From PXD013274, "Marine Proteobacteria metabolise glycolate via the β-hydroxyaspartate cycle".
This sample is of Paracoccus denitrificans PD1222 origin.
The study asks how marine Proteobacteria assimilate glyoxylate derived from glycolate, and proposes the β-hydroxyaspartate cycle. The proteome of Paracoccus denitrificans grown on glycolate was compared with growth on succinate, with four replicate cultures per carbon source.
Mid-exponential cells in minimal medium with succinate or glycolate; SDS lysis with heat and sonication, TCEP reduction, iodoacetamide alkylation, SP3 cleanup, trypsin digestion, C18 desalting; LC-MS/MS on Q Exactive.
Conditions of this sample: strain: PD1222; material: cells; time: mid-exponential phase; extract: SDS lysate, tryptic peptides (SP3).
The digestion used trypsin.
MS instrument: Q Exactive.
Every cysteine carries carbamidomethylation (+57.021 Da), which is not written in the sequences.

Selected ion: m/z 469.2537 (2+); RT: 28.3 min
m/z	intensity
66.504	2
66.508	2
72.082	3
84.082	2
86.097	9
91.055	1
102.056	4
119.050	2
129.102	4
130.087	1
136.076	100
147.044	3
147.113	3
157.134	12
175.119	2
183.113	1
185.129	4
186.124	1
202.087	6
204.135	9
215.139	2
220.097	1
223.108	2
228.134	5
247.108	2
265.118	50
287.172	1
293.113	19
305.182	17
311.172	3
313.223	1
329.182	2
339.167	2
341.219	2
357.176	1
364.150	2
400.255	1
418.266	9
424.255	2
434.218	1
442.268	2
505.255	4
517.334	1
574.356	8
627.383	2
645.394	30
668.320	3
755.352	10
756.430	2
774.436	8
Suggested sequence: YEAGVLTGK, 99%
PTMs: none | Theoretical neutral mass: 936.4916 Da | Precursor error: +1.3 ppm | Explained intensity: 81% | Bond coverage: 8 of 8 | Protein match: Glutamate dehydrogenase (Pden_3872, A1B8U4) | Protein's organism: Paracoccus denitrificans | Order not shown by the fragments: none
Marked peaks:
66.504	2	?
66.508	2	?
72.082	3	Imm-V
84.082	2	Imm-K-NH3
86.097	9	Imm-L/I
91.055	1	?
102.056	4	Imm-E
119.050	2	?
129.102	4	y1-H2O
130.087	1	y1-NH3
136.076	100	Imm-Y
147.044	3	?
147.113	3	y1
157.134	12	?
175.119	2	?
183.113	1	?
185.129	4	?
186.124	1	y2-H2O
202.087	6	?
204.135	9	y2
215.139	2	int. LT
220.097	1	?
223.108	2	?
228.134	5	int. AGV
247.108	2	?
265.118	50	a2
287.172	1	y3-H2O
293.113	19	b2
305.182	17	y3
311.172	3	?
313.223	1	?
329.182	2	?
339.167	2	?
341.219	2	int. AGVL
357.176	1	int. EAGV
364.150	2	b3
400.255	1	y4-H2O
418.266	9	y4
424.255	2	?
434.218	1	?
442.268	2	?
505.255	4	?
517.334	1	y5
574.356	8	y6
627.383	2	y7-H2O
645.394	30	y7
668.320	3	?
755.352	10	?
756.430	2	y8-H2O
774.436	8	y8
Further peaks fit a co-eluting peptide: ALSYAMQR, charge 2, m/z 470.24; its peaks: 175.119 = y1, 185.129 = b2, 434.218 = y3, 505.255 = y4, 668.320 = y5, 755.352 = y6